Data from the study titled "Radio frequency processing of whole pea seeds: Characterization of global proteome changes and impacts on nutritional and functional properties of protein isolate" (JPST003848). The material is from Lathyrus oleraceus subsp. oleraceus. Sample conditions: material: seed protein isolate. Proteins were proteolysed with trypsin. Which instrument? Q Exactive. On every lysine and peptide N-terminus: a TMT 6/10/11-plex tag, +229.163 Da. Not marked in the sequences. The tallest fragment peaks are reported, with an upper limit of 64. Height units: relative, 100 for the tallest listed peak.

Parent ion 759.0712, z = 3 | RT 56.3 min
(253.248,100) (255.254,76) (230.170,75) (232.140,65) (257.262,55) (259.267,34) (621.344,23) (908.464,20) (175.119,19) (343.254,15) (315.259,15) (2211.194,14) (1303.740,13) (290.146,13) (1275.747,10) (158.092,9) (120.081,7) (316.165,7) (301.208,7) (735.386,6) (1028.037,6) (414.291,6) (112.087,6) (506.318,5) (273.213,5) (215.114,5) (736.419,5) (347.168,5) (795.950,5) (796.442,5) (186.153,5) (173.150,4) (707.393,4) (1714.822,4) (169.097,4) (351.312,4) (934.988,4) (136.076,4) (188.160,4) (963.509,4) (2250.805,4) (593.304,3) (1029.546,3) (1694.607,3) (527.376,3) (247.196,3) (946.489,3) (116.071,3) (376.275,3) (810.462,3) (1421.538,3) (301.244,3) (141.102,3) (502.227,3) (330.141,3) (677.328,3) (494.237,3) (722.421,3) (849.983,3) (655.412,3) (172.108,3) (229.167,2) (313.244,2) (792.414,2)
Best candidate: IYDNM(+15.99)QKPAFVFDGR, 99%
Elemental formula: C98[13C]8H161N23[15N]2O28S
Calculated mass: 2274.1873 Da
Share of listed intensity explained: 42%
Cleavages seen: 10 of 14
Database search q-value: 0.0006
Protein match: UDP-glucose 6-dehydrogenase (KIW84_036069, A0A9D4Y3M5)
Peak labels: 112.09 imm. R-NH3 | 120.08 imm. F | 136.08 imm. Y | 158.09 y1-NH3 | 175.12 y1 | 215.11 y2-NH3 | 230.17 whole tag | 232.14 y2 | 315.26 a1 | 316.17 int PAF | 330.14 y3-NH3 | 343.25 b1 | 347.17 y3 | 494.24 y4 | 506.32 b2 | 593.30 y5 | 621.34 b3 | 677.33 int PAFVFD | 707.39 a4 | 735.39 b4 | 908.46 y8 | 946.49 b6-CH4SO | 1303.74 b7-CH4SO